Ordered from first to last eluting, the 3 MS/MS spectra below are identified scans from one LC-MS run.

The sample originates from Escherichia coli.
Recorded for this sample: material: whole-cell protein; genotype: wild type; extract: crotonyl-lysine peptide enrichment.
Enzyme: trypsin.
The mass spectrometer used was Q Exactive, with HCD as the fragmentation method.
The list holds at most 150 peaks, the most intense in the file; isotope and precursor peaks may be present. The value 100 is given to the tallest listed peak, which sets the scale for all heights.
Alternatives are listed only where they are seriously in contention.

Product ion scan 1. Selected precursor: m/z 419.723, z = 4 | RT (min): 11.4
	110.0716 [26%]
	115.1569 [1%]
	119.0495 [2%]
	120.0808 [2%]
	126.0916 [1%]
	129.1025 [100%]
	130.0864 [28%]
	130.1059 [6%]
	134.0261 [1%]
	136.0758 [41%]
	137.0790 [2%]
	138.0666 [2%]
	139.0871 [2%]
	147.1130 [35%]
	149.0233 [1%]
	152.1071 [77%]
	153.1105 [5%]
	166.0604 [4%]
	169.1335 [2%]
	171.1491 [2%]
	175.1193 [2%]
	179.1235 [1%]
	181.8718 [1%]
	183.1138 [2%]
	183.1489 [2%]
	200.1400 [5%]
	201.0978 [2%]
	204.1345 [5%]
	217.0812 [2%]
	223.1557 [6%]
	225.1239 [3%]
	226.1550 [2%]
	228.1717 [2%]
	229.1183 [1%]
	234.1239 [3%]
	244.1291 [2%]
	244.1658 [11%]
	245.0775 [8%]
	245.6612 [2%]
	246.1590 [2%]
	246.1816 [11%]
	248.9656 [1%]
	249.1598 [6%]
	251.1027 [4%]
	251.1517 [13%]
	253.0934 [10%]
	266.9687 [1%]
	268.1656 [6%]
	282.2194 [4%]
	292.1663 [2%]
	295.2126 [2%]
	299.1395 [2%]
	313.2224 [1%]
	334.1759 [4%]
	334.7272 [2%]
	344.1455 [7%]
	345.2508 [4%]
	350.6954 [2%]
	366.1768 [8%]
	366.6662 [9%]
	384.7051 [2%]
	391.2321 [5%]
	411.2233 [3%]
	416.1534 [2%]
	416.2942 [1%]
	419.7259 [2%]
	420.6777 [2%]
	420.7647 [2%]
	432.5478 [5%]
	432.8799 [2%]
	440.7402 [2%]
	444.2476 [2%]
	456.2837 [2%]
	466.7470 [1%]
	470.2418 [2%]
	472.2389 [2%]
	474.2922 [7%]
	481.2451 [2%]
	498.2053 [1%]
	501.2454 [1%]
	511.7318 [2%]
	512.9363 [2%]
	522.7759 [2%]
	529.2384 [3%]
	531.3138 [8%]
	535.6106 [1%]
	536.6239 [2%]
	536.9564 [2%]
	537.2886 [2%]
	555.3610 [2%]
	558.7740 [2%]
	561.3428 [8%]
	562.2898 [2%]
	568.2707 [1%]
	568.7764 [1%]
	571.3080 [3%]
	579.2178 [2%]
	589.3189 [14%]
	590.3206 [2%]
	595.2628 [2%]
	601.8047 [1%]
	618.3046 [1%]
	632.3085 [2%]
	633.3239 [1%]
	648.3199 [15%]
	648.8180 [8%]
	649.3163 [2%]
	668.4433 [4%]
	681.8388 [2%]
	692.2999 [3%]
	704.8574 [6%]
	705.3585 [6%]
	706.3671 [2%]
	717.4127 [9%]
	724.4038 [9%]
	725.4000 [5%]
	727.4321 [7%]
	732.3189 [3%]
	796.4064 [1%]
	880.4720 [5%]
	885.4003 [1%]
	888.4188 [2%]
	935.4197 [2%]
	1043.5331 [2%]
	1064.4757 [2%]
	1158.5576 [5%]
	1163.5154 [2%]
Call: AK[+68.0262]LHDYYKDEVVK
Match confidence: 0.99
Bonds covered: 12 of 12; From protein: Large ribosomal subunit protein uL5 (rplE, P62401); Protein positions: 2-14; Taxon: Escherichia coli
Labelled peaks: [(110.0716, "imm(H)"), (129.1025, "y1-18"), (130.0864, "y1-17"), (130.1059, "y1-18 iso1"), (136.0758, "imm(Y)"), (137.0790, "imm(Y) iso1"), (147.1130, "y1"), (228.1717, "y2-18"), (246.1816, "y2"), (268.1656, "b2"), (344.1455, "DEV internal"), (345.2508, "y3"), (350.6954, "y6-17^2+"), (366.1768, "LHD internal"), (416.1534, "HDY internal"), (419.7259, "prec^4+"), (432.5478, "y10^3+"), (432.8799, "y10^3+ iso1"), (440.7402, "y7^2+"), (456.2837, "y4-18"), (470.2418, "y11^3+"), (472.2389, "KDEV internal"), (474.2922, "y4"), (529.2384, "LHDY internal"), (535.6106, "y12^3+"), (571.3080, "y5-18"), (579.2178, "HDYY internal"), (589.3189, "y5"), (590.3206, "y5 iso1"), (601.8047, "b9^2+"), (648.3199, "y10^2+"), (648.8180, "y10^2+ iso1"), (649.3163, "y10^2+ iso2"), (704.8574, "y11^2+"), (705.3585, "y11^2+ iso1"), (717.4127, "y6"), (796.4064, "b6"), (880.4720, "y7"), (1043.5331, "y8"), (1158.5576, "y9")]

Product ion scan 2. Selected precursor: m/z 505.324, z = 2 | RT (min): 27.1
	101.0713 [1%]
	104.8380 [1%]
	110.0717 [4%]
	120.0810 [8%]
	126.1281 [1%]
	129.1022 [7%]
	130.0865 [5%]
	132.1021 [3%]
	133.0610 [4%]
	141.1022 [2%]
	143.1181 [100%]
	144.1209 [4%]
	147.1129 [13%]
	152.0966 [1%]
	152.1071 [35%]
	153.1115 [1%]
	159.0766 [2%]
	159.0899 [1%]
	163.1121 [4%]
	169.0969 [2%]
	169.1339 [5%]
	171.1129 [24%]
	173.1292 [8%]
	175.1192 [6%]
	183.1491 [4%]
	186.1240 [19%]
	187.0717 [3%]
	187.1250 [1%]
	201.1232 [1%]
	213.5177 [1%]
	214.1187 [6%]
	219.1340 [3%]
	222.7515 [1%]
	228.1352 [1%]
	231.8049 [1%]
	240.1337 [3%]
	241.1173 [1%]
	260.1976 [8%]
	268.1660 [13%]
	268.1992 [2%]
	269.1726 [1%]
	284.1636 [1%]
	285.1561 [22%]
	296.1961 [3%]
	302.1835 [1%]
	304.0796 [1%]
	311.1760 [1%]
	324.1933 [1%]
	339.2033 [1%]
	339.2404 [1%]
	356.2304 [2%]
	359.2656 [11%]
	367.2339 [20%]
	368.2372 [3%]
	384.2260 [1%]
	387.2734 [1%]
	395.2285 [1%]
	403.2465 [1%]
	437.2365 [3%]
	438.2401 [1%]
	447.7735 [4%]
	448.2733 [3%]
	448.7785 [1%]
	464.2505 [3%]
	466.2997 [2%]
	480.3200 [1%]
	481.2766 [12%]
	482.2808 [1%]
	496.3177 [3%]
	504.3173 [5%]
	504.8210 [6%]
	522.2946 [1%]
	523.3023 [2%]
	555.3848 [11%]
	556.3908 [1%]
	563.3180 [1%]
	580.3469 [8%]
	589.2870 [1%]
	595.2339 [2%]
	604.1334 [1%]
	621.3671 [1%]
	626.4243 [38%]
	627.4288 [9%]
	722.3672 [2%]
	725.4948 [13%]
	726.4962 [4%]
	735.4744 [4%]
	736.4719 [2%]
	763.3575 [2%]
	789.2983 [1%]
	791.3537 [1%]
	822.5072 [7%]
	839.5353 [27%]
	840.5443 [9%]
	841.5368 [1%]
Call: GINVAK[+68.0262]VLK
Match confidence: 0.99
Bonds covered: 7 of 8; From protein: 1-phosphofructokinase (fruK, P0AEX1); Protein positions: 42-50; Taxon: Escherichia coli
Labelled peaks: [(129.1022, "y1-18"), (130.0865, "y1-17"), (143.1181, "a2"), (144.1209, "a2 iso1"), (147.1129, "y1"), (171.1129, "b2"), (186.1240, "NV-28 internal"), (187.1250, "NV-28 internal iso1"), (214.1187, "NV internal"), (228.1352, "IN internal"), (260.1976, "y2"), (268.1660, "AK[+68.0262] internal"), (285.1561, "b3"), (296.1961, "K[+68.0262]V internal"), (356.2304, "a4"), (359.2656, "y3"), (367.2339, "VAK[+68.0262] internal"), (368.2372, "VAK[+68.0262] internal iso1"), (384.2260, "b4"), (466.2997, "VAK[+68.0262]V internal"), (480.3200, "AK[+68.0262]VL internal"), (481.2766, "NVAK[+68.0262] internal"), (482.2808, "NVAK[+68.0262] internal iso1"), (496.3177, "prec-18^2+"), (555.3848, "y4"), (556.3908, "y4 iso1"), (626.4243, "y5"), (627.4288, "y5 iso1"), (725.4948, "y6"), (726.4962, "y6 iso1"), (822.5072, "y7-17"), (839.5353, "y7"), (840.5443, "y7 iso1")]

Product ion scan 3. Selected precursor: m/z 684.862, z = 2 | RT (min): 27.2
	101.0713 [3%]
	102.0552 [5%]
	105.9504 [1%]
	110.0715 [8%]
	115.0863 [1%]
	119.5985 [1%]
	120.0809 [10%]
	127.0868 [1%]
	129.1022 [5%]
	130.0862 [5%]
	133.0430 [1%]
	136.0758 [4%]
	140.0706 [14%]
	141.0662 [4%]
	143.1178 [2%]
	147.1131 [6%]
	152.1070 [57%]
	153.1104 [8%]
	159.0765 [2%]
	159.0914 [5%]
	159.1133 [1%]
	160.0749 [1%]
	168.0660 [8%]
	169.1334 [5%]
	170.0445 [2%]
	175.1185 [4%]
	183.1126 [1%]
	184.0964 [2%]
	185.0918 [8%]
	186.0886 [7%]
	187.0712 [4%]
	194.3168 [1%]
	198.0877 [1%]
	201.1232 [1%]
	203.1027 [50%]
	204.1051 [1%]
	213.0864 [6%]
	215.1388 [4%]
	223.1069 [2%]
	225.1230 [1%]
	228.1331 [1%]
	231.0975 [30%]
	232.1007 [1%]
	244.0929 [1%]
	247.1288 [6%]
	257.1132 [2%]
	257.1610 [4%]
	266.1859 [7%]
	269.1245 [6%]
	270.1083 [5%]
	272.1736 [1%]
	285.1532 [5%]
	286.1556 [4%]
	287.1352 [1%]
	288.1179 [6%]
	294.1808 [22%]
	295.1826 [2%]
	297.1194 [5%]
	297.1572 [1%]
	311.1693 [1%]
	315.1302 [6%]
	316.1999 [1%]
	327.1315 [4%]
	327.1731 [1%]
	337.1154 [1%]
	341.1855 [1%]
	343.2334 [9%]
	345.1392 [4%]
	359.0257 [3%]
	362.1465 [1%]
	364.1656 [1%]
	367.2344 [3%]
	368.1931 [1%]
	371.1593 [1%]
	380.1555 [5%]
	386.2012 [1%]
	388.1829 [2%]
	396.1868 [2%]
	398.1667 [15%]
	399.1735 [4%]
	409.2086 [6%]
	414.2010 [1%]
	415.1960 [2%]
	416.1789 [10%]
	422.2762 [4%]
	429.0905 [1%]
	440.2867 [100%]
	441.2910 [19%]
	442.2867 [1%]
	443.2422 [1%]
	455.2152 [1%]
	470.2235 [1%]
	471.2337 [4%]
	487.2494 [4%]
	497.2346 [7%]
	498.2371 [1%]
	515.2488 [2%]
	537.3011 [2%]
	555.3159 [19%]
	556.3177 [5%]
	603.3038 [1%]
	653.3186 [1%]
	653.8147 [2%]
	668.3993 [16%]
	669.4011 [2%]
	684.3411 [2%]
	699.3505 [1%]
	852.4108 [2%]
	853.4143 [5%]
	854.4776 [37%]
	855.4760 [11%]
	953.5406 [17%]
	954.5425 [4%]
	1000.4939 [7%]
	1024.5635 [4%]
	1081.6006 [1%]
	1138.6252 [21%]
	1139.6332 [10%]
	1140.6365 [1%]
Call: TEGGAVWLDPK[+68.0262]K
Match confidence: 0.99
Bonds covered: 10 of 11; From protein: Tyrosine--tRNA ligase (tyrS, P0AGK0); Protein positions: 239-250; Taxon: Escherichia coli
Labelled peaks: [(102.0552, "imm(E)"), (129.1022, "y1-18"), (130.0862, "y1-17"), (147.1131, "y1"), (159.0765, "EG-28 internal"), (159.0914, "imm(W)"), (186.0886, "GGA internal"), (187.0712, "EG internal"), (203.1027, "a2"), (204.1051, "a2 iso1"), (213.0864, "b2-18"), (228.1331, "GAV internal"), (231.0975, "b2"), (232.1007, "b2 iso1"), (244.0929, "EGG internal"), (266.1859, "PK[+68.0262]-28 internal"), (270.1083, "b3-18"), (285.1532, "GGAV internal"), (286.1556, "VW internal"), (288.1179, "b3"), (294.1808, "PK[+68.0262] internal"), (295.1826, "PK[+68.0262] internal iso1"), (315.1302, "EGGA internal"), (327.1315, "b4-18"), (343.2334, "y2"), (345.1392, "b4"), (388.1829, "a5"), (398.1667, "b5-18"), (399.1735, "b5-18 iso1"), (409.2086, "DPK[+68.0262] internal"), (415.1960, "WLD internal"), (416.1789, "b5"), (422.2762, "y3-18"), (440.2867, "y3"), (441.2910, "y3 iso1"), (487.2494, "a6"), (497.2346, "b6-18"), (498.2371, "b6-18 iso1"), (515.2488, "b6"), (537.3011, "y4-18"), (555.3159, "y4"), (556.3177, "y4 iso1"), (603.3038, "b11-17^2+"), (668.3993, "y5"), (669.4011, "y5 iso1"), (854.4776, "y6"), (855.4760, "y6 iso1"), (953.5406, "y7"), (954.5425, "y7 iso1"), (1024.5635, "y8"), (1081.6006, "y9"), (1138.6252, "y10"), (1139.6332, "y10 iso1"), (1140.6365, "y10 iso2")]